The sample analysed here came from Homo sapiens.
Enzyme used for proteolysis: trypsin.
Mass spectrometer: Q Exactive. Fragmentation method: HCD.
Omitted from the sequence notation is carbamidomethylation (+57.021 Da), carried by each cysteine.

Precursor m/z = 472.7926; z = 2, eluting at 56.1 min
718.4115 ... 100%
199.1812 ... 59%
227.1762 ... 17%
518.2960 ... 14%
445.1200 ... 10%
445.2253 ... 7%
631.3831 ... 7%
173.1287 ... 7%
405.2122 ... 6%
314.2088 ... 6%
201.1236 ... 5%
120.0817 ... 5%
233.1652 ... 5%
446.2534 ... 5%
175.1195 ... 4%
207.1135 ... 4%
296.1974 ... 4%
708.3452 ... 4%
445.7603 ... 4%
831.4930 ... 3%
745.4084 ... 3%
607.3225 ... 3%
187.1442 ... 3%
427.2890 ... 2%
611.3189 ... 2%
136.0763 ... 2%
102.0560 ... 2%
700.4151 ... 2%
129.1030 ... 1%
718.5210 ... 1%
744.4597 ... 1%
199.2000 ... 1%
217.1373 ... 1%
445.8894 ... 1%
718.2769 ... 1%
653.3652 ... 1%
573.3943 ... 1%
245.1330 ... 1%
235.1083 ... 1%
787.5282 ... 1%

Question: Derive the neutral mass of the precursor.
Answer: 943.571 Da [(m/z − 1.00728) × 2].

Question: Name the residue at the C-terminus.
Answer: R, that is, arginine.

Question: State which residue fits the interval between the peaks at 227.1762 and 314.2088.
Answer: The two peaks differ by 87.0326; this matches serine (S), residue mass 87.0320.

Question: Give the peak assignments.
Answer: imm(E) (102.0560); int(IS-CO) (173.1287); y1 (175.1195); a2 (199.1812); int(IS) (201.1236); b2 (227.1762); b3-H2O (296.1974); b3 (314.2088); y3 (405.2122); b4 (427.2890); y4 (518.2960); y5 (631.3831); y6 (718.4115); y7 (831.4930)

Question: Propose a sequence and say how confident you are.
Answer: LISILTER 0.99

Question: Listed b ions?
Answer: b2, b3 and b4.

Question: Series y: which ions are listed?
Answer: y1, y3, y4, y5, y6 and y7.

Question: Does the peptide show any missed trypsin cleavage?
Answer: No, none.